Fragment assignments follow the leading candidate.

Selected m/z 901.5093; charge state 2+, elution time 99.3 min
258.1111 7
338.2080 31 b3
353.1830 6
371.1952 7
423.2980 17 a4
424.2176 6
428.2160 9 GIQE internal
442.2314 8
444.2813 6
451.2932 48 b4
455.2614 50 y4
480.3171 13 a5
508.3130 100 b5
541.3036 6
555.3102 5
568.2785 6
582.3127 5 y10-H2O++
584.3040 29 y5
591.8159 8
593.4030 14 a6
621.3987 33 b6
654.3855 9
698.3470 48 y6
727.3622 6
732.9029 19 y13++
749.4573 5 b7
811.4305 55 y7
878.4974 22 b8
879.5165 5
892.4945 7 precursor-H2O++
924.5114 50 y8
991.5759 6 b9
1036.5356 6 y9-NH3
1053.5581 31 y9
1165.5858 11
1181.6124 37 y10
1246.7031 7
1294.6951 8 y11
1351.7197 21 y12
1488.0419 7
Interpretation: (pyro)-QILLGIQELLNEPNPK
Conf.: confident
Modifications: cyclisation to pyroglutamate on the N-terminus
Monoisotopic mass: 1800.9986 Da
Precursor mass error: +3.0 ppm
Backbone bonds with an ion: 10 of 15
Neutral mass: 1801.004 Da
Residues the ladder does not order: Q1-L3, P13-K16
Another precursor seems to contribute: EQLAIAEFASALLSIPK/2 at m/z 901.01, with 371.20 is b3; 442.23 is b4; 444.28 is y4; 555.31 is b5; 1246.70 is y12

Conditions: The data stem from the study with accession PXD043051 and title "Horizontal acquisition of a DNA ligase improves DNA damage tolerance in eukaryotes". The sample material stems from Adineta vaga. Protein digestion was performed with trypsin. Instrument for these spectra: timsTOF Pro.